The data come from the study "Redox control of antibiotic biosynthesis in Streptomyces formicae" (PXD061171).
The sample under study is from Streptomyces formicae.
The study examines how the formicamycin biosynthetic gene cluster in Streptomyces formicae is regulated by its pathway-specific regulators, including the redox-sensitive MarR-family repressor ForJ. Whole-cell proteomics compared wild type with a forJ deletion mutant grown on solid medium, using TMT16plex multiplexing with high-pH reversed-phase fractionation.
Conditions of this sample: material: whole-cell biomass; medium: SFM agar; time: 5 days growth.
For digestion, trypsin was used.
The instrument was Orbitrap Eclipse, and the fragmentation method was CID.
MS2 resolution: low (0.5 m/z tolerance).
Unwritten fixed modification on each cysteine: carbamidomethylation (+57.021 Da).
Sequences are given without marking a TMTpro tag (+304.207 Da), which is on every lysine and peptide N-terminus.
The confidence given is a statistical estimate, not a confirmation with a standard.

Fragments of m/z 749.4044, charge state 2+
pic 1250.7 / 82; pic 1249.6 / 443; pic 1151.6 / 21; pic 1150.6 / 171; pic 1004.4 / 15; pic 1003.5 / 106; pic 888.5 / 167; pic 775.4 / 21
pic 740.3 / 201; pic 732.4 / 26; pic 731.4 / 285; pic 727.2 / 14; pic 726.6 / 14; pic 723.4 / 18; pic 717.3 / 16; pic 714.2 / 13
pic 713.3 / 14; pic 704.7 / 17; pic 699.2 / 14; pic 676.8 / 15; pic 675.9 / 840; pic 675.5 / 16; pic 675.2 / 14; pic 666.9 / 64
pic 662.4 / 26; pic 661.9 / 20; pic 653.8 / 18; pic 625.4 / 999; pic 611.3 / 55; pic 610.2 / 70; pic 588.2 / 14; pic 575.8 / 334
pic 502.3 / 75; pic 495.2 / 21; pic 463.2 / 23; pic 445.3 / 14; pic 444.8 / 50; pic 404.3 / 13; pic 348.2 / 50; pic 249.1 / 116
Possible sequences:
* VEELIDFVTE [99%]
Calculated mass: 1496.7935 Da | Error: +0.5 ppm | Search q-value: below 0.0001 | Taxon: Streptomyces formicae | Order taken from the database: T9-E10
Fragment assignments: [(249.1, "y2"), (348.2, "y3"), (495.2, "y4"), (610.2, "y5"), (404.3, "b1"), (662.4, "b3"), (775.4, "b4"), (888.5, "b5"), (1003.5, "b6"), (1150.6, "b7"), (1249.6, "b8"), (740.3, "prec-H2O^2"), (1004.4, "b6 isotope"), (1151.6, "b7 isotope"), (1250.7, "b8 isotope")]